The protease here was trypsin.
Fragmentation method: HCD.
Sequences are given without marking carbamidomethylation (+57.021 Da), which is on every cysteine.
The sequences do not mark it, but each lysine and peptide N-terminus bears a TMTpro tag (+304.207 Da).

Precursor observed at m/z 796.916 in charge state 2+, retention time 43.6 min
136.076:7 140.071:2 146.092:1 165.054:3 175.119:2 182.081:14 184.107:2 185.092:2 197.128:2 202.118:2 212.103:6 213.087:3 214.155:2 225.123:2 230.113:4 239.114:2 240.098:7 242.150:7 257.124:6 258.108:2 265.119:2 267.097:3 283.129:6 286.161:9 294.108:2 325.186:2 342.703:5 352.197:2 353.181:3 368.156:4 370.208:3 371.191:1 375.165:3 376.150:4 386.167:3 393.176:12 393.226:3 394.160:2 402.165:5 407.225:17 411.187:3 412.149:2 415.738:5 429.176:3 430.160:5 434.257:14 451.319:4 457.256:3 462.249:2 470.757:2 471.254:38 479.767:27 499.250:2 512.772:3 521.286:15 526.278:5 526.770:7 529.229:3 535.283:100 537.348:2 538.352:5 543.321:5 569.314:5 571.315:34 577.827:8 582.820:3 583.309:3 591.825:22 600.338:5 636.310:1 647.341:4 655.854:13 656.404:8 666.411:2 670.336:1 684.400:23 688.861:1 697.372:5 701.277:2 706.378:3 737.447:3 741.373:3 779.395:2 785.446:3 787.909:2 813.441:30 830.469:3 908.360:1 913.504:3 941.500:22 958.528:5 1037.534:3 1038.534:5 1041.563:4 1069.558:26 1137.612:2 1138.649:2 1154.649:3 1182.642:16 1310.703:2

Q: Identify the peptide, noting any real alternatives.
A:
#1 EHIEQQIQTY, almost certain, 99%

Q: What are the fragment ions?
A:
b6^2 535.28
b5^2 471.25
b2 571.32
b4 813.44
b6 1069.56
b3 684.40
b7^2 591.83
b5 941.50
b7 1182.64
y1 182.08
b1 434.26
b8^2 655.85
y3-18 393.18
a3 656.40
imm Y 136.08
int EQ-18 240.10
int QI 242.15
b6-17^2 526.77
int QQ 257.12
y2 283.13
int QT-18 212.10
a2 543.32
b6-18^2 526.28
b9-18^2 697.37
a6 1041.56
int EQQ-18 368.16
int QT 230.11
b8-17^2 647.34
a7 1154.65
b9^2 706.38
a5 913.50
b7-18^2 582.82
a4 785.45
int QQI 370.21
int IEQ-18 353.18
int EQQ 386.17
b7-17^2 583.31
y3 411.19
b8 1310.70
int EQ 258.11
int IEQQ 499.25
b5-18^2 462.25
y2-18 265.12
int QT-28 202.12
int QI-28 214.16
precursor-18^2 787.91
y3-17 394.16
int IEQ 371.19